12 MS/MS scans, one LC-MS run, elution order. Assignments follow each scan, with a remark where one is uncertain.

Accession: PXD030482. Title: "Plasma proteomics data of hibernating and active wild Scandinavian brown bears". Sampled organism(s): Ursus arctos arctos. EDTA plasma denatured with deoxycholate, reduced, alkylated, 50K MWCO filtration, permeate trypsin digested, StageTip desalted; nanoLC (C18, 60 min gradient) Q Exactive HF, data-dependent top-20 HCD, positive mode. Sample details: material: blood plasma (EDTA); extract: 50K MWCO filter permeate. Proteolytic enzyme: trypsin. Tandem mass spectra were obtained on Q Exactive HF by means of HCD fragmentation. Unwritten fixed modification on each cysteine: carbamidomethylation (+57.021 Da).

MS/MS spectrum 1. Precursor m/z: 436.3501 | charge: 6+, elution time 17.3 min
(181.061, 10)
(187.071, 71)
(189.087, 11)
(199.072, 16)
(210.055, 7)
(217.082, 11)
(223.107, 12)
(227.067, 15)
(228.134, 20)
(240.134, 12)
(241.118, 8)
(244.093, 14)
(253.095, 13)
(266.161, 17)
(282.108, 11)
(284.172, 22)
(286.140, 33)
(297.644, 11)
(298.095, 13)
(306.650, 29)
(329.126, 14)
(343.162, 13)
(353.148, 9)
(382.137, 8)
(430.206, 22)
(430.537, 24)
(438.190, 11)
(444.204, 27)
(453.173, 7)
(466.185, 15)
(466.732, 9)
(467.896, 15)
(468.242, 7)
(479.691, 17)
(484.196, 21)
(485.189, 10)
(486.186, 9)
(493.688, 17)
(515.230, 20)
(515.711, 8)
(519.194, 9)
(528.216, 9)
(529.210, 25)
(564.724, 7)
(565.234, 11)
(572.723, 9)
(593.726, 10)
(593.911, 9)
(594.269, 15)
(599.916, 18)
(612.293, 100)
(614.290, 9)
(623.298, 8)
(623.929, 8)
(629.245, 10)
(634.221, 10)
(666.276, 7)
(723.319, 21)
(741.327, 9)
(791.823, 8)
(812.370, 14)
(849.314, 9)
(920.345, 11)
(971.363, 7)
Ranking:
* DAVQDTDASQHDHEDHAEPACHK: probable
Modified residues: only the fixed ones
Matched intensity: 45%
Measured neutral mass: 2612.057 Da
Specificity: one end was not made by the enzyme
Residues whose order the peaks leave open: D1-A2, Q4-A8, S9-Q10, H11-H16, P19-A20, H22-K23
Identified fragments:
284.172	y2
444.204	y3
612.293	y5
306.650	y5++
741.327	y6
812.370	y7
791.823	y13++
528.216	y13+++
599.916	y15+++
187.071	b2
286.140	b3
266.161	y2-H2O
723.319	y6-H2O
329.126	PAC internal
343.162	VQD internal
382.137	DHE internal
453.173	EDHA internal
466.185	PACH internal
519.194	HDHE internal

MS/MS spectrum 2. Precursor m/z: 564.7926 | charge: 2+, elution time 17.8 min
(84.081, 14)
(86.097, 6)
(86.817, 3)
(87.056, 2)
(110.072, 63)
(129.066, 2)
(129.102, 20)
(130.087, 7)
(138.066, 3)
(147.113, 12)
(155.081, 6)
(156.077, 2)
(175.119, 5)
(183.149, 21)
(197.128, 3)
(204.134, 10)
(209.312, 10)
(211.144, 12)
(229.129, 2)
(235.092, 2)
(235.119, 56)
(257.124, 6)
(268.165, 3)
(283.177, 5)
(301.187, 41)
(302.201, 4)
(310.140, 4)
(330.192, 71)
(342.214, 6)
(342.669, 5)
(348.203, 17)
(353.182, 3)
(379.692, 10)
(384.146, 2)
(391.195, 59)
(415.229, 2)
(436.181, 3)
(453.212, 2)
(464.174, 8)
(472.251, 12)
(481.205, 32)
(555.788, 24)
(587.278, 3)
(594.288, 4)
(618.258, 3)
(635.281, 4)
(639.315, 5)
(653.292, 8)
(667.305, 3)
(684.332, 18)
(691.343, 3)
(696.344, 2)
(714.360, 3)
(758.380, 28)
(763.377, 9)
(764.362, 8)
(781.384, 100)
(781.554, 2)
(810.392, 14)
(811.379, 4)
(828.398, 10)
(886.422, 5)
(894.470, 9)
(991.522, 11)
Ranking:
* HPLPPDGNPGK: secure
Modified residues: none
Matched intensity: 83%
Measured neutral mass: 1127.571 Da
Specificity: one end was not made by the enzyme
Residues whose order the peaks leave open: none
Identified fragments:
147.113	y1
204.134	y2
301.187	y3
415.229	y4
472.251	y5
587.278	y6
684.332	y7
342.669	y7++
781.384	y8
391.195	y8++
894.470	y9
991.522	y10
235.119	b2
348.203	b3
714.360	b7
828.398	b8
129.102	y1-H2O
130.087	y1-NH3
283.177	y3-H2O
667.305	y7-NH3
763.377	y8-H2O
764.362	y8-NH3
330.192	b3-H2O
696.344	b7-H2O
810.392	b8-H2O
811.379	b8-NH3
555.788	parent-H2O++
155.081	PG internal
183.149	PL-CO internal
211.144	PL internal
310.140	PPD internal
481.205	PPDGN internal
84.081	Imm-K-NH3
86.097	Imm-L/I
87.056	Imm-N
110.072	Imm-H

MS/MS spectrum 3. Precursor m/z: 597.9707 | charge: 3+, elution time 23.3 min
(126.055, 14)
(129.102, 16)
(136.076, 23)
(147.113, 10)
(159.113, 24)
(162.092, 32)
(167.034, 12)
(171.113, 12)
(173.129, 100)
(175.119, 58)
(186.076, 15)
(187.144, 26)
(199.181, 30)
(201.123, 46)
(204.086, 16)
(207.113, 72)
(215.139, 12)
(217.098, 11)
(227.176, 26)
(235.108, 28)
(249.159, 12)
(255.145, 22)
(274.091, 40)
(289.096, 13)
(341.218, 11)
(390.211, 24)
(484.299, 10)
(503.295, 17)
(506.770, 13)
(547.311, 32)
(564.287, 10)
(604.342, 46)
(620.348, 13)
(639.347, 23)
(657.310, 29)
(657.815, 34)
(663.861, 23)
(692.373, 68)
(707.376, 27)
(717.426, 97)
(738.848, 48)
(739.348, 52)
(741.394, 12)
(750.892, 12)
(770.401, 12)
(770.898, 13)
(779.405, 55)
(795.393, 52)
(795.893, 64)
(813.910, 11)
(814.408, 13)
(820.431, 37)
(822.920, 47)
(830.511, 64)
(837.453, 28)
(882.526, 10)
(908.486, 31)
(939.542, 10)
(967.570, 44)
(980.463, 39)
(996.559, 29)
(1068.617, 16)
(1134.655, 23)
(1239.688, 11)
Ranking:
* FSGSSSGNTHLLTISGAR: favoured
Measured neutral mass: 1790.890 Da
Identified fragments:
175.119	y1
390.211	y4
503.295	y5
604.342	y6
717.426	y7
830.511	y8
967.570	y9
1068.617	y10
1239.688	y12
620.348	y12++
663.861	y13++
707.376	y14++
750.892	y15++
779.405	y16++
822.920	y17++
235.108	b2
770.401	y16-H2O++
770.898	y16-NH3++
813.910	y17-H2O++
814.408	y17-NH3++
217.098	b2-H2O
207.113	a2

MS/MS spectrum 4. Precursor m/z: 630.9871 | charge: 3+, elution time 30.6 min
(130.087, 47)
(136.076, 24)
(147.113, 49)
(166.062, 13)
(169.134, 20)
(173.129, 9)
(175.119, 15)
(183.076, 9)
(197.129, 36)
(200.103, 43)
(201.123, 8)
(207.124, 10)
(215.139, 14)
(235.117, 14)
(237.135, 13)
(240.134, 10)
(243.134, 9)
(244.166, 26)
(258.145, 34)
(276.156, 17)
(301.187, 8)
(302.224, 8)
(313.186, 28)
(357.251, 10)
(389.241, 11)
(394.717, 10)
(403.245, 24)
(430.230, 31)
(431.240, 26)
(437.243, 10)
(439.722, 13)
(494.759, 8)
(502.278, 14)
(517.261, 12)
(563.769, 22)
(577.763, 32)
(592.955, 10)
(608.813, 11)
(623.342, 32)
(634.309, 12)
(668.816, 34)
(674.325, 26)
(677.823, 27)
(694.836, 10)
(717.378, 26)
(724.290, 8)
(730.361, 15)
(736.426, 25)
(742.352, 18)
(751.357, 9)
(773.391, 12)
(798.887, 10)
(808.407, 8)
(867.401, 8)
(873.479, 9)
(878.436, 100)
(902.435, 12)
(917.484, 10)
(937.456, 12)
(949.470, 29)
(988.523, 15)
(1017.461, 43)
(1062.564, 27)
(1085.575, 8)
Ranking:
* EIVM(ox)TQSPASLSLSPGEK at M+1: favoured
* EIVM(ox)TQ(deam)SPASLSLSPGEK: outside chance
Deamidation and a 13C precursor both add about 1 Da.
Measured neutral mass: 1889.939 Da (M+1 peak)
Identified fragments (first sequence):
147.113	y1
276.156	y2
430.230	y4
517.261	y5
717.378	y7
917.484	y9
988.523	y10
1085.575	y11
243.134	b2
902.435	b8
130.087	y1-NH3
258.145	y2-H2O
215.139	a2

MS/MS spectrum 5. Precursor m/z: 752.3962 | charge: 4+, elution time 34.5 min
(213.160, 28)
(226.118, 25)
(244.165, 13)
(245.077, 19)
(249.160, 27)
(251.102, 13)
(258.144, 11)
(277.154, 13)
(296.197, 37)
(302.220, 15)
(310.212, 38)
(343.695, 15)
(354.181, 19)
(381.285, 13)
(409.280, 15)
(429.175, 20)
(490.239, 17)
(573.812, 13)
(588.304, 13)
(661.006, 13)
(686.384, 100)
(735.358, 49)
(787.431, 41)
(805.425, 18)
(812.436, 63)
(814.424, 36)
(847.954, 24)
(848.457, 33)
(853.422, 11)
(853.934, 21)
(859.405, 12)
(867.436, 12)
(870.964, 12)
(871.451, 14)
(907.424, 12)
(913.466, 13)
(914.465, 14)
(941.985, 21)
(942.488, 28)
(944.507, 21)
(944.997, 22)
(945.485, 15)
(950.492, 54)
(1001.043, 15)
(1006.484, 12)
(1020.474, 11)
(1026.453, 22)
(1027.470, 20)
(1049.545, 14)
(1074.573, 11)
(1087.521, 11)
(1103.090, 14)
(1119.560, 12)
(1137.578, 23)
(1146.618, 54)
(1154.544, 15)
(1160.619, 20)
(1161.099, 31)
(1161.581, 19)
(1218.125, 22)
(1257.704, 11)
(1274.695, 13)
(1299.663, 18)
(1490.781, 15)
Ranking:
* VPVIYDN(deam)GFLFIHTDKPVYTPQQSVK: probable
Modified residues: deamidation on N7
Matched intensity: 56%
Measured neutral mass: 3005.556 Da
Residues whose order the peaks leave open: V1-V3, T14-D15, P21-K26
Identified fragments:
686.384	y6
343.695	y6++
787.431	y7
950.492	y8
1049.545	y9
1146.618	y10
573.812	y10++
1274.695	y11
1490.781	y13
814.424	y14++
870.964	y15++
944.507	y16++
1001.043	y17++
1074.573	y18++
1103.090	y19++
1160.619	y20++
1218.125	y21++
1299.663	y22++
296.197	b3
409.280	b4
859.405	b8
1006.484	b9
1119.560	b10
1161.099	b20++
1257.704	y11-NH3
805.425	y14-H2O++
381.285	a4
213.160	VI internal
226.118	PQ internal
249.160	IY-CO internal
277.154	IY internal
310.212	PVI internal
588.304	PVIYD internal

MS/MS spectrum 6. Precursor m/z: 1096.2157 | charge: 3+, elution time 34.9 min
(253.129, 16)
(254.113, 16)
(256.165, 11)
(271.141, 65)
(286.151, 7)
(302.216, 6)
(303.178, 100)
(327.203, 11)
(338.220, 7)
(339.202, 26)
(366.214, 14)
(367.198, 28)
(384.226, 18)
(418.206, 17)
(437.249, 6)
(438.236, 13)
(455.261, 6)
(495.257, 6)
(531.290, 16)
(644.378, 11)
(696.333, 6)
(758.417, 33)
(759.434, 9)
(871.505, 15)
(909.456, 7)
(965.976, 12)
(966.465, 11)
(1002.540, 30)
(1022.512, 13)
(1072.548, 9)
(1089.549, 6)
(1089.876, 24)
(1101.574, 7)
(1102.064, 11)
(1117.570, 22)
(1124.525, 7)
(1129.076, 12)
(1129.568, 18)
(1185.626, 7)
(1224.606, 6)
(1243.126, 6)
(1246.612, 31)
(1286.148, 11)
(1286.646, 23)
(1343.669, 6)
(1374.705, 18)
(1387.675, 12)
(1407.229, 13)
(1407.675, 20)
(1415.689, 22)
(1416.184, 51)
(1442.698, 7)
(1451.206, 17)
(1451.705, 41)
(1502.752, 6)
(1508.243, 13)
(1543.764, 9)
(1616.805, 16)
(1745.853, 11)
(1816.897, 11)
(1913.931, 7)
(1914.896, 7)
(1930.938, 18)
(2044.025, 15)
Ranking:
* QAALAGSDSNLNVLNAENQKEDMINLLDQR at M+2: uncertain
* QAALAGSDSN(deam)LNVLNAENQKEDMINLLDQR at M+1: outside chance
Deamidation and a 13C precursor both add about 1 Da.
Measured neutral mass: 3285.625 Da (M+2 peak)
Identified fragments (first sequence):
303.178	y2
418.206	y3
531.290	y4
644.378	y5
758.417	y6
871.505	y7
1002.540	y8
1117.570	y9
1246.612	y10
1374.705	y11
1502.752	y12
1616.805	y13
1745.853	y14
1816.897	y15
1930.938	y16
965.976	y16++
2044.025	y17
1022.512	y17++
1129.076	y19++
1185.626	y20++
1286.148	y22++
1343.669	y23++
1415.689	y25++
1451.206	y26++
271.141	b3
384.226	b4
455.261	b5
286.151	y2-NH3
1913.931	y16-NH3
1442.698	y26-NH3++
253.129	b3-H2O
254.113	b3-NH3
366.214	b4-H2O
367.198	b4-NH3
437.249	b5-H2O
438.236	b5-NH3
495.257	b6-NH3
696.333	b8-H2O
1124.525	b12-H2O
1451.705	b15-NH3
1089.549	parent-H2O+++
1089.876	parent-NH3+++
256.165	AAL internal
327.203	LNV internal
1129.568	y19++ M+1
1286.646	y22++ M+1
1416.184	y25++ M+1

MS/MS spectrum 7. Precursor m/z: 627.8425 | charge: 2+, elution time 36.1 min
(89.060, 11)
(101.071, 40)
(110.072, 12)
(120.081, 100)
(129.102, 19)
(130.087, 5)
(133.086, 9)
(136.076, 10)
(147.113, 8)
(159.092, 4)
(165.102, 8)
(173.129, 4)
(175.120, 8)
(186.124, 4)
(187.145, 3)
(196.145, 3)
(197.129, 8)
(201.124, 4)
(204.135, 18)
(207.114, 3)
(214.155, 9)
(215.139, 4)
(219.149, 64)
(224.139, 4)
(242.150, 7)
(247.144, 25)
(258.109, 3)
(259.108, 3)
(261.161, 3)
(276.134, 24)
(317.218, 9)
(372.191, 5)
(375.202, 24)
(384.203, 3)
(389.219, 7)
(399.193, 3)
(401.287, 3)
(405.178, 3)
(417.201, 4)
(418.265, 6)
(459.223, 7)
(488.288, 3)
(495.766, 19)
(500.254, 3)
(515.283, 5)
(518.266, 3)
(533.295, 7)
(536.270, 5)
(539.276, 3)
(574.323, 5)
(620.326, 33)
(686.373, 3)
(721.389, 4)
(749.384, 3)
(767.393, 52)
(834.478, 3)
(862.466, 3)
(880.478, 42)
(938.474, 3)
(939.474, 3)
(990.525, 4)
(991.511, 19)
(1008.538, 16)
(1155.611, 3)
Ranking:
* VFQLFSS(fo)TLGK: probable
Modified residues: formylation on S7
Matched intensity: 82%
Measured neutral mass: 1253.670 Da
Residues whose order the peaks leave open: none
Identified fragments:
147.113	y1
204.135	y2
317.218	y3
418.265	y4
533.295	y5
620.326	y6
767.393	y7
384.203	y7++
880.478	y8
1008.538	y9
1155.611	y10
247.144	b2
375.202	b3
488.288	b4
938.474	b8
129.102	y1-H2O
130.087	y1-NH3
186.124	y2-H2O
515.283	y5-H2O
749.384	y7-H2O
862.466	y8-H2O
990.525	y9-H2O
991.511	y9-NH3
495.766	y9-H2O++
219.149	a2
187.145	TL-CO internal
197.129	TL-H2O internal
214.155	QL-CO internal
215.139	TL internal
242.150	QL internal
261.161	LF internal
276.134	FQ internal
389.219	FQL internal
417.201	SS(fo)TL internal
101.071	Imm-Q
120.081	Imm-F
939.474	b8 M+1

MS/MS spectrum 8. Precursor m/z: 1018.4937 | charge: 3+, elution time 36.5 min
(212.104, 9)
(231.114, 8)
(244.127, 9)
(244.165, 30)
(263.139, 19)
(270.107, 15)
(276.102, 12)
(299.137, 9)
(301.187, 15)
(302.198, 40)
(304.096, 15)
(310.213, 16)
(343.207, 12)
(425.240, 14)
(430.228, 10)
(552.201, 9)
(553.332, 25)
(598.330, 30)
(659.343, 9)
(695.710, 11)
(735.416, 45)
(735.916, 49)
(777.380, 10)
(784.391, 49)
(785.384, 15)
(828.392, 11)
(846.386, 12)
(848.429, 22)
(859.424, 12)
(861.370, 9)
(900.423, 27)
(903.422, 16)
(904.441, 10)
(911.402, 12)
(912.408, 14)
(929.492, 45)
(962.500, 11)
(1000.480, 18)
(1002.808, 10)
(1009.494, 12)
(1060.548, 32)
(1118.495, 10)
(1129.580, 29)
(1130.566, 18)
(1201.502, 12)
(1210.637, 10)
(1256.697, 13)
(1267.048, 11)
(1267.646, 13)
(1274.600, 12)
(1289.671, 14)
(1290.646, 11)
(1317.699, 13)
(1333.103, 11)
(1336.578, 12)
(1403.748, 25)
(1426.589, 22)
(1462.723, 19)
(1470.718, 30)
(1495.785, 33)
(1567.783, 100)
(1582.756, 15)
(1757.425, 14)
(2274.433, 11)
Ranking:
* GM(ox)ADQDGLEPVIDKPPEDSLPLEMLGNR at M+1: probable
Modified residues: oxidation on M2
Matched intensity: 32%
Measured neutral mass: 3052.459 Da (M+1 peak)
Residues whose order the peaks leave open: G1-A3, D4-Q5, D6-E9, P10-V11, I12-D13, P16-L20, P21-R28
Identified fragments:
929.492	y8
1470.718	y13
1567.783	y14
784.391	y14++
848.429	y15++
962.500	y17++
1060.548	y19++
1267.646	y23++
276.102	b3
1582.756	b15
212.104	b3-CH4SO
310.213	PVI internal
425.240	PVID internal
553.332	PVIDK internal

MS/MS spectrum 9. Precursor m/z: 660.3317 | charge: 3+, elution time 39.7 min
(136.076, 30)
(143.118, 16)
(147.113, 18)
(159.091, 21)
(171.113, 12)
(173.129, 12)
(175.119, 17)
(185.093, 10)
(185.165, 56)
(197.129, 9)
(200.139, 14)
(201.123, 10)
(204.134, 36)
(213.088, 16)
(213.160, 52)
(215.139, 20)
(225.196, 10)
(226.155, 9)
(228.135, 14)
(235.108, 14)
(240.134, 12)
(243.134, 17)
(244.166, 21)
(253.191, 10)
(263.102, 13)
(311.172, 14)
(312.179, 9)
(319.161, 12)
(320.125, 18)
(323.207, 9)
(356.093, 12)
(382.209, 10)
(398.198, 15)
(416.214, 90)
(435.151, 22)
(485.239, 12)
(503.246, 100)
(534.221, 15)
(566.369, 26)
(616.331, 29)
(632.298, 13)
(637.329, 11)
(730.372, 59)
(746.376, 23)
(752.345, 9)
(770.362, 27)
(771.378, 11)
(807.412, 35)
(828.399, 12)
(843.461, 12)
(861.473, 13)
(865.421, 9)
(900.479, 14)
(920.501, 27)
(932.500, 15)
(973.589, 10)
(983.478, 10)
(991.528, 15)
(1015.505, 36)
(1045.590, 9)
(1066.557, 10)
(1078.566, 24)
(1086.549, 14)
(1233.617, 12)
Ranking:
* VLVDGFDFAN(deam)GINISPDGK: secure
Modified residues: deamidation on N10
Matched intensity: 58%
Measured neutral mass: 1977.973 Da
Residues whose order the peaks leave open: V1-L2, V3-D7
Identified fragments:
147.113	y1
204.134	y2
319.161	y3
416.214	y4
503.246	y5
616.331	y6
730.372	y7
843.461	y8
900.479	y9
1015.505	y10
1086.549	y11
1233.617	y12
213.160	b2
746.376	b7
485.239	y5-H2O
185.165	a2
143.118	GI-CO internal
171.113	GI internal
173.129	IS-CO internal
185.093	SP internal
200.139	IN-CO internal
201.123	IS internal
213.088	PD internal
228.135	IN internal
235.108	FD-CO internal
263.102	FD internal
320.125	DGF internal
435.151	DGFD internal

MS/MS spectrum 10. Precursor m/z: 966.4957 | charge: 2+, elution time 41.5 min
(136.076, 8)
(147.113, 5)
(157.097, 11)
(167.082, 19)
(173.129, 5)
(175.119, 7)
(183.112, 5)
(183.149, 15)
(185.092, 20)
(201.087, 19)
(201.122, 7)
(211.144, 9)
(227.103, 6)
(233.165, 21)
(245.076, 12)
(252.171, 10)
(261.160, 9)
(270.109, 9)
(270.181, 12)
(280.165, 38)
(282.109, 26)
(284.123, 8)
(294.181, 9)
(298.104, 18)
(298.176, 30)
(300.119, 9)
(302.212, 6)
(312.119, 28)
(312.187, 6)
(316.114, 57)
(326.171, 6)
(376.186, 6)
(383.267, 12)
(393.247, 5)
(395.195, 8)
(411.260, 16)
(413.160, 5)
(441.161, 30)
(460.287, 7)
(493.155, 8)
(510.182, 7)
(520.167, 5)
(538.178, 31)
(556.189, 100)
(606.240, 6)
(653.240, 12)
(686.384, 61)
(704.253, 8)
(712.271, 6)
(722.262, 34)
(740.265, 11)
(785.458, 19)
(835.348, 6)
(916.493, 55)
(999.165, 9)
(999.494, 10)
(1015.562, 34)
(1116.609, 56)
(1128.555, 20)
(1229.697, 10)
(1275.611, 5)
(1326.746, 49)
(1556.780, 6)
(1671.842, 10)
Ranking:
* LFDS(fo)DPITVMVPEVVSR: probable
Modified residues: formylation on S4
Matched intensity: 34%
Measured neutral mass: 1930.977 Da
Residues whose order the peaks leave open: L1-F2, S4-D5, P12-E13, V14-S16
Identified fragments:
175.119	y1
460.287	y4
686.384	y6
785.458	y7
916.493	y8
1015.562	y9
1116.609	y10
1229.697	y11
1326.746	y12
1671.842	y15
261.160	b2
376.186	b3
606.240	b5
233.165	a2
326.171	DPI internal
411.260	PITV internal
493.155	FDS(fo)D internal

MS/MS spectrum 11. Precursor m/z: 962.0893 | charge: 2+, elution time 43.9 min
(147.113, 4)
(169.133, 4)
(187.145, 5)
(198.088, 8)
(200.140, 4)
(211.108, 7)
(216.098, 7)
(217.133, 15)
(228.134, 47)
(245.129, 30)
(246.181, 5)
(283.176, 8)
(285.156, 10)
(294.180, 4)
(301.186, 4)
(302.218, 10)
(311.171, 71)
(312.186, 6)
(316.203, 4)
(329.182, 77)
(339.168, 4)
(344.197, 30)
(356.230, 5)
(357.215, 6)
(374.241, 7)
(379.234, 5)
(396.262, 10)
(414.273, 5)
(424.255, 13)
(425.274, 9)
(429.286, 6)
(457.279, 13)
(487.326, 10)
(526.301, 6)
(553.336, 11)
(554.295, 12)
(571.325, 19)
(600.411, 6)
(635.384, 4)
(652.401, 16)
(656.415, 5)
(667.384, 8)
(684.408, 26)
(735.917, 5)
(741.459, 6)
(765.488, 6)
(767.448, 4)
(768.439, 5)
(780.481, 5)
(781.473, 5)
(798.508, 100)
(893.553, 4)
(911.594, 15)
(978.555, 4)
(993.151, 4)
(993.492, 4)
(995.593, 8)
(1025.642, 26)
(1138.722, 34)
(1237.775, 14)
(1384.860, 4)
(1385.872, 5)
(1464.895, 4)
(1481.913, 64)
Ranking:
* LNTLPFVLNIPTLLQVK: favoured
Measured neutral mass: 1922.164 Da
Identified fragments:
147.113	y1
246.181	y2
374.241	y3
487.326	y4
600.411	y5
798.508	y7
911.594	y8
1025.642	y9
1138.722	y10
1237.775	y11
1384.860	y12
1481.913	y13
741.459	y13++
228.134	b2
329.182	b3
356.230	y3-H2O
357.215	y3-NH3
781.473	y7-NH3
1464.895	y13-NH3
211.108	b2-NH3
311.171	b3-H2O
424.255	b4-H2O
767.448	b7-H2O
768.439	b7-NH3
200.140	a2
301.186	a3
198.088	NT-H2O internal
216.098	NT internal
217.133	PF-CO internal
245.129	PF internal
344.197	PFV internal
425.274	IPTL internal
457.279	LPFV internal
553.336	PTLLQ internal
571.325	PFVLN internal
652.401	PTLLQV internal
684.408	PFVLNI internal
1385.872	y12 M+1

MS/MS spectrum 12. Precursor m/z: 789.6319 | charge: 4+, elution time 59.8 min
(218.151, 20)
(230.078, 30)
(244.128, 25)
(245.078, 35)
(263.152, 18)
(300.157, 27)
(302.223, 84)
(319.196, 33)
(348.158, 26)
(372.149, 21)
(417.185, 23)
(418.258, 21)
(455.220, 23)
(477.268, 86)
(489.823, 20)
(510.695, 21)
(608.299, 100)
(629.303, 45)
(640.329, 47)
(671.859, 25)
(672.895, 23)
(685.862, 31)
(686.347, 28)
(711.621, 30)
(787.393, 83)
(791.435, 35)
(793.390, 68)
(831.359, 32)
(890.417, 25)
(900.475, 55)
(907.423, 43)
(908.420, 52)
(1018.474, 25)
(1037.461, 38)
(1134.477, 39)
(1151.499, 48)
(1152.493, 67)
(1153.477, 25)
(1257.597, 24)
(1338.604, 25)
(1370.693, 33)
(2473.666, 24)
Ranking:
* KDPEGLFLQDNIVAEFSVDENGQMSATAK at M+2: uncertain
* KDPEGLFLQDNIVAEFSVDEN(deam)GQMSATAK at M+1: uncertain
Deamidation and a 13C precursor both add about 1 Da.
Measured neutral mass: 3154.498 Da (M+2 peak)
Identified fragments (first sequence):
218.151	y2
319.196	y3
477.268	y5
608.299	y6
793.390	y8
907.423	y9
1151.499	y11
244.128	b2
640.329	b6
787.393	b7
900.475	b8
1257.597	b11
629.303	b11++
1370.693	b12
685.862	b12++
890.417	y9-NH3
1018.474	y10-H2O
1134.477	y11-NH3
230.078	DN internal
245.078	DE internal
300.157	EGL internal
908.420	y9 M+1
1152.493	y11 M+1